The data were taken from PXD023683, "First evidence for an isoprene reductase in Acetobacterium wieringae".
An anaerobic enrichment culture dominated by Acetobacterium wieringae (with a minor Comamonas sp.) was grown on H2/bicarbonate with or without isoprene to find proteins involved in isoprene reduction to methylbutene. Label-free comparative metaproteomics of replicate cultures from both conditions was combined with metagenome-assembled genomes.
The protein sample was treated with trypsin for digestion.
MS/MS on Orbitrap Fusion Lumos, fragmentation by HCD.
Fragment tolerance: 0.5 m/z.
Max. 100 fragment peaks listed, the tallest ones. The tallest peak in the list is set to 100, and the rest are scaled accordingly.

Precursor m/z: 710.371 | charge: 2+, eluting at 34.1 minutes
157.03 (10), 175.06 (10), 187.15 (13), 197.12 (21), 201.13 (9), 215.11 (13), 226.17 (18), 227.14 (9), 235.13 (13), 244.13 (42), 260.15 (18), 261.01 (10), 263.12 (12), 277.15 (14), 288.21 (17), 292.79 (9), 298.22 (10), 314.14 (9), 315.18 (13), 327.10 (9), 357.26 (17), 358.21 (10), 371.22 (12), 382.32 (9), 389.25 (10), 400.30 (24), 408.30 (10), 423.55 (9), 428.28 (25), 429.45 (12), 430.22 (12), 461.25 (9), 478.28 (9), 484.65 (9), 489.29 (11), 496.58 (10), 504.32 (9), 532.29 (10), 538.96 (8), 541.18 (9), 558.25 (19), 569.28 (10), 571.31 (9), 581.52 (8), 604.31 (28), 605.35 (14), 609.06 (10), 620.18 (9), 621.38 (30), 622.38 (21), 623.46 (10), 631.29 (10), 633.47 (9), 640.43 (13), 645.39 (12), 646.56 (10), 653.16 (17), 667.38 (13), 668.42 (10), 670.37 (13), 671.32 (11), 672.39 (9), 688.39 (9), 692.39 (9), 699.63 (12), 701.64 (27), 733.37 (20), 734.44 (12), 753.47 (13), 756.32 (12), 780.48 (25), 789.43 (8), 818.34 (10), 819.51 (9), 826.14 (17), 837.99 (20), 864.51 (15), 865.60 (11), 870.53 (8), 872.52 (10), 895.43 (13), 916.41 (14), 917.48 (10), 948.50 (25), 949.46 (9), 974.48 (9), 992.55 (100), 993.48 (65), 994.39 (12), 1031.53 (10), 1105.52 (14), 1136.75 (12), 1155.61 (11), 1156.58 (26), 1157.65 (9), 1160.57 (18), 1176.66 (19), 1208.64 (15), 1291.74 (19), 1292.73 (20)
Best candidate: KDALPDIYDEIK
Probability correct: 99%
Other possibilities: none found
Modifications: none | Formula: C64H102N14O22 | Calculated monoisotopic mass: 1418.7293 Da | Bonds covered: 10 of 11 | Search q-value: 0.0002 | Residues the ladder does not order: I11-K12
Annotation:
* 226.17 = b2-H2O
* 244.13 = b2
* 260.15 = y2
* 298.22 = b3-NH3
* 315.18 = b3
* 371.22 = y3-H2O
* 389.25 = y3
* 400.30 = a4
* 428.28 = b4
* 504.32 = y4
* 640.43 = b6
* 667.38 = y5
* 701.64 = p-H2O++
* 753.47 = b7
* 780.48 = y6
* 895.43 = y7
* 916.41 = b8
* 917.48 = b8 isotope
* 974.48 = y8-H2O
* 992.55 = y8
* 993.48 = y8 isotope
* 1031.53 = b9
* 1105.52 = y9
* 1160.57 = b10
* 1176.66 = y10
* 1291.74 = y11